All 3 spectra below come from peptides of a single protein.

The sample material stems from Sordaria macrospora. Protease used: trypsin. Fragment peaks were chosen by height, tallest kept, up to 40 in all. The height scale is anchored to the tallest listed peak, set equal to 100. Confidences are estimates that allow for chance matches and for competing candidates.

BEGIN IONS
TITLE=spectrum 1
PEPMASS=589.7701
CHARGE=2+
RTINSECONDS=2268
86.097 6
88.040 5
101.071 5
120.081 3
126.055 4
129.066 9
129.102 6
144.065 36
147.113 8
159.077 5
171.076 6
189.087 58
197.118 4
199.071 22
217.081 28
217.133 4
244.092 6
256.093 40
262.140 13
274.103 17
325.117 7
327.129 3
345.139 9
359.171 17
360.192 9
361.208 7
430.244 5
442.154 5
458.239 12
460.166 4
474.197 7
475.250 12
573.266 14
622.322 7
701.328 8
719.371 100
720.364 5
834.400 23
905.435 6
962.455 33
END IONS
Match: DTGADPFNVDK [0.99]
Interpreted peaks: 88.04: a1 | 101.07: internal-GA-CO | 120.08: immonium F | 129.07: internal-GA | 129.10: y1-H2O | 147.11: y1 | 159.08: internal-TG | 189.09: a2 | 199.07: b2-H2O | 217.08: b2 | 244.09: internal-GAD | 256.09: b3-H2O | 262.14: y2 | 274.10: b3 | 327.13: b4-H2O | 345.14: b4 | 359.17: internal-PFN | 360.19: y6 2+ | 361.21: y3 | 442.15: b5-H2O | 458.24: internal-PFNV | 460.17: b5 | 474.20: internal-DPFN | 475.25: y4 | 573.27: internal-PFNVD | 622.32: y5 | 719.37: y6 | 834.40: y7 | 905.44: y8 | 962.46: y9

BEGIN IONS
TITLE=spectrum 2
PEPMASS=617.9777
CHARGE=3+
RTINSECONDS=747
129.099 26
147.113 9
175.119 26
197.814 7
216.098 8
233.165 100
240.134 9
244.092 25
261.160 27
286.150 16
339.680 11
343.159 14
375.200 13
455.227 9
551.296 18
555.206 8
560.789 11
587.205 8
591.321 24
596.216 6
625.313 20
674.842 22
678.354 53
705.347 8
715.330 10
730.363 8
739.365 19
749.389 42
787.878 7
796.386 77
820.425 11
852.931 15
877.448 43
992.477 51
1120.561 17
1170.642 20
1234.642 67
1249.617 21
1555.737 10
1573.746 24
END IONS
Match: FLNEVEKDGAASSSNKR [0.99]
Interpreted peaks: 175.12: y1 | 216.10: internal-NE-CO | 233.17: a2 | 244.09: internal-NE | 261.16: b2 | 339.68: y6 2+ | 343.16: internal-NEV | 375.20: b3 | 560.79: y11 2+ | 591.32: y5 | 625.31: y12 2+ | 674.84: y13 2+ | 678.35: y6 | 715.33: b6-NH3 | 730.36: y14-H2O 2+ | 739.37: y14 2+ | 749.39: y7 | 787.88: y15-NH3 2+ | 796.39: y15 2+ | 820.43: y8 | 852.93: y16 2+ | 877.45: y9 | 992.48: y10 | 1120.56: y11 | 1249.62: y12 | 1573.75: y15-H2O

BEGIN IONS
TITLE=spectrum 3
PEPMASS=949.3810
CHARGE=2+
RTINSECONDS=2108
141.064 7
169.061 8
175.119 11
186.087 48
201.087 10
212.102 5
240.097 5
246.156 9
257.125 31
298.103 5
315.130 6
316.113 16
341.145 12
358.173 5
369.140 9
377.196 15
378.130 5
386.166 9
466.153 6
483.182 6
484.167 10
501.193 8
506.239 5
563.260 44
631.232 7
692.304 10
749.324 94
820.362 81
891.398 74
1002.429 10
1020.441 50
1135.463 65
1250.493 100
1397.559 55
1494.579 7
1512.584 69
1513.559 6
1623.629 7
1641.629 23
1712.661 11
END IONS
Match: ANAEDFDDEAAGEGEMAR [0.99]
Interpreted peaks: 169.06: b2-NH3 | 175.12: y1 | 186.09: b2 | 201.09: internal-AE | 240.10: b3-NH3 | 246.16: y2 | 257.13: b3 | 298.10: internal-AED-H2O | 315.13: internal-NAE | 316.11: internal-AED | 358.17: a4 | 369.14: b4-NH3 | 377.20: y3 | 378.13: internal-DFD | 386.17: b4 | 483.18: b5-H2O | 484.17: b5-NH3 | 501.19: b5 | 506.24: y4 | 563.26: y5 | 631.23: b6-NH3 | 692.30: y6 | 749.32: y7 | 820.36: y8 | 891.40: y9 | 1002.43: y10-H2O | 1020.44: y10 | 1135.46: y11 | 1250.49: y12 | 1397.56: y13 | 1494.58: y14-H2O | 1512.58: y14 | 1623.63: y15-H2O | 1641.63: y15 | 1712.66: y16

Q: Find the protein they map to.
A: Pre-mRNA-processing protein 45 (SMACR_02645, A0A8S9A020).

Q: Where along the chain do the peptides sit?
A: ANAEDFDDEAAGEGEMAR (471-488), DTGADPFNVDK (522-532), FLNEVEKDGAASSSNKR (533-549).

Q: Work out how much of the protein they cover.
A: covered=46; length=570 residues; coverage=8%